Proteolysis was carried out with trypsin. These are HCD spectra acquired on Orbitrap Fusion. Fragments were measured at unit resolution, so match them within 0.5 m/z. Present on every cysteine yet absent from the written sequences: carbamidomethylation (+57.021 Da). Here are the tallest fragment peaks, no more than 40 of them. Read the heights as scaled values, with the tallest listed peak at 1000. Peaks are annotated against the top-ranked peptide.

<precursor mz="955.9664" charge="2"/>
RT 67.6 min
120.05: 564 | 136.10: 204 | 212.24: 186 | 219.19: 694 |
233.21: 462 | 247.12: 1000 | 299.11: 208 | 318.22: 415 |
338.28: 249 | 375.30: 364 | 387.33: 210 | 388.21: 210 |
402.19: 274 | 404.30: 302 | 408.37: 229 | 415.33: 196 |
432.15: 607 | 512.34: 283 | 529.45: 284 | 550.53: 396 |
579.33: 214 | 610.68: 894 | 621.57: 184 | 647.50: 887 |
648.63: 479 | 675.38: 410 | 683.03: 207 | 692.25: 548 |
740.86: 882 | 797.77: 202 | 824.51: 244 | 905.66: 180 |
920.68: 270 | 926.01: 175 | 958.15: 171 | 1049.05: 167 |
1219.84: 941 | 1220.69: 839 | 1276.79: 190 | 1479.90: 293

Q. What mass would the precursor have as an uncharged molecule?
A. First m/z − 1.00728, then × 2: 1909.918 Da.

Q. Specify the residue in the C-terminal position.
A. Arginine [R].

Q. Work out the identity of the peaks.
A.
y2	338.28
y4	550.53
y5	647.50
y8	920.68
y11	1219.84
y11++	610.68
y13	1479.90
y13++	740.86
y14++	797.77
b2	247.12
b3	318.22
b4	432.15
b5	529.45
y12-H2O++	683.03
b4-NH3	415.33
b5-NH3	512.34
b6-NH3	675.38
a2	219.19
a4	404.30
b6 or y12++	692.25
Imm-Y	136.10
y5 M+1	648.63
y11 M+1	1220.69

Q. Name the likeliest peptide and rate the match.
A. FVANPYPSDGTDPVLYR (prob. 0.99)

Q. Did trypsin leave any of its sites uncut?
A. Zero.

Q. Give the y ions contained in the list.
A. y2, y4, y5, y8, y11, y13 and y14.

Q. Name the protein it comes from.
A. Amino acid adenylation domain-containing protein (KEC54_22370, A0AAX3WCI5), residues 399 to 415.